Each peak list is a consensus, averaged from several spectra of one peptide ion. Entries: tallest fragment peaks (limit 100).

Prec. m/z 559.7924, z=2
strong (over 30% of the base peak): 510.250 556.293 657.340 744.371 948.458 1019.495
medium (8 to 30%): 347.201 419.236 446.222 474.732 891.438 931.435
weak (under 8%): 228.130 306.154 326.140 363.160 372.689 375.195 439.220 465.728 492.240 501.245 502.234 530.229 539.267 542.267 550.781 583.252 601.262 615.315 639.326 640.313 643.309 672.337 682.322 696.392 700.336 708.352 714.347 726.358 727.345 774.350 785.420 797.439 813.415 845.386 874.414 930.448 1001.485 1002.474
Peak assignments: 306.154 y2, 419.236 y3, 556.293 y4, 657.340 y5, 744.371 y6, 372.689 y6^2+, 891.438 y7, 446.222 y7^2+, 948.458 y8, 474.732 y8^2+, 1019.495 y9, 510.250 y9^2+, 228.130 b3, 375.195 b4, 700.336 b7, 813.415 b8, 539.267 y4-NH3, 639.326 y5-H2O, 640.313 y5-NH3, 726.358 y6-H2O, 727.345 y6-NH3, 874.414 y7-NH3, 930.448 y8-H2O, 931.435 y8-NH3, 465.728 y8-H2O^2+, 1001.485 y9-H2O, 1002.474 y9-NH3, 501.245 y9-H2O^2+, 682.322 b7-H2O, 347.201 a4, 672.337 a7, 785.420 a8, 550.781 parent-H2O^2+, 326.140 STH internal, 363.160 AGFS internal, 439.220 STHL internal
Best candidate: VAGFSTHLMR
Est. probability: 0.99
Molecular formula: C49H79N15O13S
Theoretical neutral mass: 1117.5702 Da

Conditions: Sample origin: Zea mays. Method used for fragmentation: CID.